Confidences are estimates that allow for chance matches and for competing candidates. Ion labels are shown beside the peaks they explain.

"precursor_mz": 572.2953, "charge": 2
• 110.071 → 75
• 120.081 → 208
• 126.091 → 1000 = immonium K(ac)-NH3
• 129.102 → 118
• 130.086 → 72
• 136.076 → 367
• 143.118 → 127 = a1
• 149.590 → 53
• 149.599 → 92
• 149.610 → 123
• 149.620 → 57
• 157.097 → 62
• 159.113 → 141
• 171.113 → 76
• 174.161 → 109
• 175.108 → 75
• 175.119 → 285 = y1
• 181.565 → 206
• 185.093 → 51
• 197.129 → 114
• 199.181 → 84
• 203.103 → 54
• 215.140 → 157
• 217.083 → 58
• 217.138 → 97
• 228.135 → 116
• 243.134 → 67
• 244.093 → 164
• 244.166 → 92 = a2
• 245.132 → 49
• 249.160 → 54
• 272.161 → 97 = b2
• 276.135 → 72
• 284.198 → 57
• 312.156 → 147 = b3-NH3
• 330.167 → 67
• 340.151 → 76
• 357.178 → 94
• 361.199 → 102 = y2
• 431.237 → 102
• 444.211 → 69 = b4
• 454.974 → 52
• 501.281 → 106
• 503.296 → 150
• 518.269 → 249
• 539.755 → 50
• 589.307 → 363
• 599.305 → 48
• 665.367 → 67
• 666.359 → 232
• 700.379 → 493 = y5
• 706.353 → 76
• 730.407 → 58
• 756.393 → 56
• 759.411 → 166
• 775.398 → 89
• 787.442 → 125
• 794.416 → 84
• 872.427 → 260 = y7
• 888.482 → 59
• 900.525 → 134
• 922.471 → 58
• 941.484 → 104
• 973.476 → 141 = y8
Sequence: K(+42.01)TGDPLEWR 98%
Elemental formula: C51H78N14O16
Calculated mass: 1142.5720 Da
Matched intensity: 33%
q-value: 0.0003
From protein: Serine/threonine-protein kinase CHK1 (CHK1, P38147)
Species: Saccharomyces cerevisiae
Observed mass: 1142.576 Da
Order not shown by the fragments: G3-D4, P5-E7

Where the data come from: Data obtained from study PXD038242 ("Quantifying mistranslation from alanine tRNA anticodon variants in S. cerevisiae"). The sample was sourced from Saccharomyces cerevisiae. Sample details: material: cells; medium: medium lacking leucine and uracil. Cleavage enzyme: trypsin. Instrument: Orbitrap Eclipse (fragmentation by HCD).